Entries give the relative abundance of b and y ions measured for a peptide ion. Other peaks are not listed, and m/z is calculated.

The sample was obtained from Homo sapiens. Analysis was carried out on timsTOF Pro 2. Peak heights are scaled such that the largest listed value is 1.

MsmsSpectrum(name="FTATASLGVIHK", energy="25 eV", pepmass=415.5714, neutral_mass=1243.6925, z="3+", peaks={284.172: (1.000, "y(2)"), 397.256: (0.858, "y(3)"), 496.324: (0.657, "y(4)"), 553.346: (0.649, "y(5)"), 666.430: (0.709, "y(6)"), 753.462: (0.403, "y(7)"), 824.499: (0.500, "y(8)"), 925.547: (0.597, "y(9)")})

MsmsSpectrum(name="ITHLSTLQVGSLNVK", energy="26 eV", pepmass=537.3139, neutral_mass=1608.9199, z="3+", peaks={352.198: (0.366, "b(3)"), 358.719: (1.000, "y(7)^2"), 360.224: (0.577, "y(3)"), 383.727: (0.771, "b(7)^2"), 447.756: (0.577, "b(8)^2"), 465.282: (0.543, "b(4)"), 473.308: (0.526, "y(4)"), 525.801: (0.600, "b(10)^2"), 552.314: (0.754, "b(5)"), 560.340: (0.297, "y(5)"), 617.362: (0.903, "y(6)"), 653.362: (0.823, "b(6)"), 716.430: (0.560, "y(7)"), 766.446: (0.194, "b(7)"), 844.489: (0.594, "y(8)"), 894.504: (0.326, "b(8)")})

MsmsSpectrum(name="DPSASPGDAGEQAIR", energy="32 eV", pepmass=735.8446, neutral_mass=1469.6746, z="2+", peaks={300.119: (0.447, "b(3)"), 371.156: (0.311, "b(4)"), 458.188: (1.000, "b(5)"), 673.363: (0.268, "y(6)"), 727.289: (0.621, "b(8)"), 744.400: (0.200, "y(7)"), 798.326: (0.305, "b(9)"), 859.427: (0.795, "y(8)"), 916.448: (0.626, "y(9)"), 1013.501: (0.595, "y(10)"), 1100.533: (0.453, "y(11)"), 1171.570: (0.474, "y(12)"), 1258.602: (0.568, "y(13)"), 1296.570: (0.189, "b(14)")})

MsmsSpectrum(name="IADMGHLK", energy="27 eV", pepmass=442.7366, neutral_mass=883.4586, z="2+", peaks={300.155: (0.285, "b(3)"), 397.256: (0.246, "y(3)"), 454.277: (0.535, "y(4)"), 585.318: (0.346, "y(5)"), 625.276: (0.171, "b(6)"), 700.345: (0.426, "y(6)"), 738.360: (0.092, "b(7)"), 771.382: (1.000, "y(7)")})

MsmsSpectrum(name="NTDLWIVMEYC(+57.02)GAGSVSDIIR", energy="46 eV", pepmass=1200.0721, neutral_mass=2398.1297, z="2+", peaks={288.203: (0.394, "y(2)"), 444.209: (0.706, "b(4)"), 516.314: (0.587, "y(4)"), 603.346: (1.000, "y(5)"), 630.288: (0.500, "b(5)"), 702.414: (0.488, "y(6)"), 743.372: (0.562, "b(6)"), 789.446: (0.350, "y(7)"), 842.441: (0.269, "b(7)"), 846.468: (0.456, "y(8)"), 917.505: (0.381, "y(9)"), 973.481: (0.300, "b(8)"), 974.527: (0.475, "y(10)"), 1134.557: (0.219, "y(11)"), 1265.587: (0.062, "b(10)"), 1297.620: (0.300, "y(12)"), 1425.618: (0.056, "b(11)"), 1426.663: (0.225, "y(13)"), 1557.704: (0.112, "y(14)")})

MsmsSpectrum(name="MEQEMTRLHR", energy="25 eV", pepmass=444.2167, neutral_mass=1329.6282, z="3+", peaks={389.149: (0.612, "b(3)"), 407.229: (0.921, "y(6)^2"), 471.751: (0.526, "y(7)^2"), 518.192: (1.000, "b(4)"), 535.780: (0.895, "y(8)^2"), 600.301: (0.631, "y(9)^2"), 813.451: (0.388, "y(6)"), 942.494: (0.349, "y(7)"), 1070.552: (0.500, "y(8)")})

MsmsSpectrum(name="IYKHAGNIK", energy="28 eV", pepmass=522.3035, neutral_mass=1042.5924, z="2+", peaks={374.240: (0.670, "y(3)"), 431.261: (0.638, "y(4)"), 502.298: (0.670, "y(5)"), 639.357: (0.873, "y(6)"), 767.452: (0.468, "y(7)"), 897.494: (1.000, "b(8)"), 930.516: (0.223, "y(8)")})

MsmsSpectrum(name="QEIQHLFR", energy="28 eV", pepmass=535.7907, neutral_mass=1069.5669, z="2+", peaks={258.108: (0.491, "b(2)"), 322.187: (0.556, "y(2)"), 572.330: (0.722, "y(4)"), 700.389: (0.852, "y(5)"), 813.473: (1.000, "y(6)"), 942.516: (0.213, "y(7)")})

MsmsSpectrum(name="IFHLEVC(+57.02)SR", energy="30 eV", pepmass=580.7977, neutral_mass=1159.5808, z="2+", peaks={398.219: (0.939, "b(3)"), 511.303: (0.342, "b(4)"), 521.250: (0.591, "y(4)"), 650.293: (0.758, "y(5)"), 739.414: (0.416, "b(6)"), 763.377: (1.000, "y(6)"), 899.444: (0.269, "b(7)"), 900.436: (0.866, "y(7)"), 1047.504: (0.429, "y(8)")})

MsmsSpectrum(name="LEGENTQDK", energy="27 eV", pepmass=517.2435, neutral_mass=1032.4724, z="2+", peaks={390.198: (0.931, "y(3)"), 491.246: (0.774, "y(4)"), 543.241: (0.678, "b(5)"), 605.289: (0.739, "y(5)"), 734.332: (0.722, "y(6)"), 791.353: (1.000, "y(7)"), 920.396: (0.800, "y(8)")})